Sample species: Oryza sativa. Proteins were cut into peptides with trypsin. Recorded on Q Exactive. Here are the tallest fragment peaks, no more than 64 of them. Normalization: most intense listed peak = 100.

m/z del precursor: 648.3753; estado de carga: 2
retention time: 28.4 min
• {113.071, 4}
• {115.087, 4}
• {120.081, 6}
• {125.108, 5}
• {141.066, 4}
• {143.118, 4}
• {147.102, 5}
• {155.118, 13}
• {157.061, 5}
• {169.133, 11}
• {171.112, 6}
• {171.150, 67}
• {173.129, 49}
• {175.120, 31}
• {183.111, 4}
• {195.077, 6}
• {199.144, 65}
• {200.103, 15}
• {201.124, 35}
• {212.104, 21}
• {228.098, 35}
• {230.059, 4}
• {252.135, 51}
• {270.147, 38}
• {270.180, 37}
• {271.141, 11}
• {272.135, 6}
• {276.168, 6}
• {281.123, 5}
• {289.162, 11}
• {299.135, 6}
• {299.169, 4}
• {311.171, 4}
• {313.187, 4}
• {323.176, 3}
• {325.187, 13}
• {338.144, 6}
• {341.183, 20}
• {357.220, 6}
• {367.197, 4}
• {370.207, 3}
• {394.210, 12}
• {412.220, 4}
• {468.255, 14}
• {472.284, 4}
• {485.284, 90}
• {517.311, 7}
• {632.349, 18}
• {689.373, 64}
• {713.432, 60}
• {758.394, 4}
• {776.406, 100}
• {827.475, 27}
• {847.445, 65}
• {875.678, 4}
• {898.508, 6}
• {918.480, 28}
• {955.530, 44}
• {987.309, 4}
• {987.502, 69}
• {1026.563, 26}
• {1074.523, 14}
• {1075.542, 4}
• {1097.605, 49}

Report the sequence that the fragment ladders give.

Precursor at m/z 648.3753 and 2+, hence neutral mass 1294.736 Da.

Start at 19.018 (water plus a proton) and follow the y series from the C-terminus:
y1 175.120: +156.102 = R
y2 276.168: +101.048 = T
y4 517.311: +241.143 = tentatively L/I + Q, order unknown
y6 713.432: +196.121 = tentatively P + V, order unknown
y7 827.475: +114.043 = N
y8 898.508: +71.033 = A
y9 955.530: +57.022 = G
y10 1026.563: +71.033 = A
y11 1097.605: +71.042 = A
Beyond the last y ion, up to the whole peptide (MH+): 198.14 = a gap consistent with V + V

b ions: N-terminus first, starting mass one proton (1.007):
b2 199.144: +198.137 = a gap consistent with V + V
b3 270.180: +71.036 = A

So far the sequence reads [198.137]AAGAN[196.121][241.143]TR, with masses in place of the unread parts.

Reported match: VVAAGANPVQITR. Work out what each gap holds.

- VV: calculated 198.137, observed 198.137
- PV: calculated 196.121, observed 196.121
- QI: calculated 241.143, observed 241.143
Calculated mass 1294.736 Da; observed 1294.736 Da.

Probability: 0.99
Marked peaks:
y1: 175.120
y2: 276.168
y4: 517.311
y6: 713.432
y6^2: 357.220
y7: 827.475
y8: 898.508
y9: 955.530
y10: 1026.563
y11: 1097.605
b2: 199.144
b3: 270.180
a2: 171.150
int. AAG: 200.103
int. AAGA: 271.141
int. VAAG: 299.169
int. NPV: 311.171
int. PVQ: 325.187